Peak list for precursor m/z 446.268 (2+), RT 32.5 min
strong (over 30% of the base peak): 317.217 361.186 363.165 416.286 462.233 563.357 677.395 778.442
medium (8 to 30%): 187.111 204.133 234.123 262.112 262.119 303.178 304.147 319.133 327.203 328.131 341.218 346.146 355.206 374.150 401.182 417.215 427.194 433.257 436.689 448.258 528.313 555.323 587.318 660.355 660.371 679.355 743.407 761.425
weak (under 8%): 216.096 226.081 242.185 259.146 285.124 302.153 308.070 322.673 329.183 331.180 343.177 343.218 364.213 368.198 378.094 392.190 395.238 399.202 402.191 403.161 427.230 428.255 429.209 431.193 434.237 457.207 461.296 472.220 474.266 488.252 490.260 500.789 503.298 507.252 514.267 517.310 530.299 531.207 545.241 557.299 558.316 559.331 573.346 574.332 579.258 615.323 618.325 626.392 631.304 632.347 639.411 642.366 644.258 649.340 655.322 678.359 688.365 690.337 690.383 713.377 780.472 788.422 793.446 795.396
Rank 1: ITNFVLGK
Confidence in the match: very high, 99%
Alternative assignments: none
Calculated monoisotopic mass: 890.5226 Da
Share of listed intensity explained: 43%
Bonds covered: 6 of 7
Species: Caulobacter vibrioides
Fragment ions: {"204.133": "y2", "317.217": "y3", "416.286": "y4", "563.357": "y5", "677.395": "y6", "778.442": "y7", "329.183": "b3", "660.371": "y6-17", "361.186": "int(NFV)", "363.165": "int(TNF)", "462.233": "int(TNFV)", "474.266": "int(NFVL)"}

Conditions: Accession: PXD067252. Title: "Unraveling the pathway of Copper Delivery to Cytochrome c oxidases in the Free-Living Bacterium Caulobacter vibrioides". Organism: Caulobacter vibrioides NA1000. The sample: strain: NA1000; material: whole cells. Cleavage enzyme: trypsin. What were the spectra measured on? timsTOF Pro.